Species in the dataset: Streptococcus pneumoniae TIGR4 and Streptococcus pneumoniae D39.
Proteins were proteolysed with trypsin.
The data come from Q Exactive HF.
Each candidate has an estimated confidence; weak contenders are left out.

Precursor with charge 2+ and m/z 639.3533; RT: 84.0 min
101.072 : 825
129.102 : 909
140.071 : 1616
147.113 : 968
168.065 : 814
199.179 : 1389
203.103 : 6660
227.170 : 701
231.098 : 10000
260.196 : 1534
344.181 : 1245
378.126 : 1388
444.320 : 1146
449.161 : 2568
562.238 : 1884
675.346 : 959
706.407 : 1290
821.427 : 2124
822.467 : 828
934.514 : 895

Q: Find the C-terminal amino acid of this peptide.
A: Lysine, written K.

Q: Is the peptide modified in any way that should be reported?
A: None to report.

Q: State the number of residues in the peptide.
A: 11 residues.

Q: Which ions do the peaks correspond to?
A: 147.113 is y1, 260.196 is y2, 444.320 is y4, 706.407 is y6, 821.427 is y7, 934.514 is y8, 231.098 is b2, 344.181 is b3, 129.102 is y1-H2O, 203.103 is a2, 378.126 is DFD internal

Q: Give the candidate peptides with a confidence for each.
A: TELLDFDAILK
Probability: 0.99

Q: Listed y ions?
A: y1, y2, y4, y6, y7 and y8.

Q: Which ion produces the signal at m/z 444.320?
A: What appears at m/z 444.320 is y4, namely the last 4 residues (AILK), charge 1+.

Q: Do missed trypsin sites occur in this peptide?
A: The peptide contains none.

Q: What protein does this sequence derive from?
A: Serine hydroxymethyltransferase (glyA, Q04KR0, Streptococcus pneumoniae), residues 151 to 161.